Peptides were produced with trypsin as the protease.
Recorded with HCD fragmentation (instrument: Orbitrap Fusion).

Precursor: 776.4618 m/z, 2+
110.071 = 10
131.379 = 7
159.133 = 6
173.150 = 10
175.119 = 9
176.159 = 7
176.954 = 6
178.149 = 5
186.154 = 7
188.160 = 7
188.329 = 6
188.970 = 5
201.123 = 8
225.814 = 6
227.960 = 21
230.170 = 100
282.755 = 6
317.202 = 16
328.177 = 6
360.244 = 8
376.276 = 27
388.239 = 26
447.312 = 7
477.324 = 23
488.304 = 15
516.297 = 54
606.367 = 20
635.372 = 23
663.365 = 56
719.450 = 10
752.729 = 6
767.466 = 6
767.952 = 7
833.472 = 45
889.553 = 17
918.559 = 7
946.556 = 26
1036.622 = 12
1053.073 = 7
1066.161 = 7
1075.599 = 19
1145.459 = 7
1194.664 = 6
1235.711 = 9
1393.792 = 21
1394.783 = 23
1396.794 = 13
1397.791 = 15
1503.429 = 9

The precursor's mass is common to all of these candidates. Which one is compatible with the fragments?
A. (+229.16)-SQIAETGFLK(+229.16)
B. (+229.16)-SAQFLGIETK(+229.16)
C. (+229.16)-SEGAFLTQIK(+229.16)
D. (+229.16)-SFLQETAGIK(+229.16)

Answer: B

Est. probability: 99%
Explained peaks:
mz,ion
376.276,y1+ +K(+229.16)
477.324,y2+ +T
606.367,y3+ +E
719.450,y4+ +I
889.553,y6+ +LG
1036.622,y7+ +F
1235.711,y9+ +AQ
317.202,b1+ +(+229.16)-S
388.239,b2+ +A
516.297,b3+ +Q
663.365,b4+ +F
833.472,b6+ +LG
946.556,b7+ +I
1075.599,b8+ +E
360.244,a2+
488.304,a3+
635.372,a4+
918.559,a7+
767.952,parent-NH3++
230.170,whole tag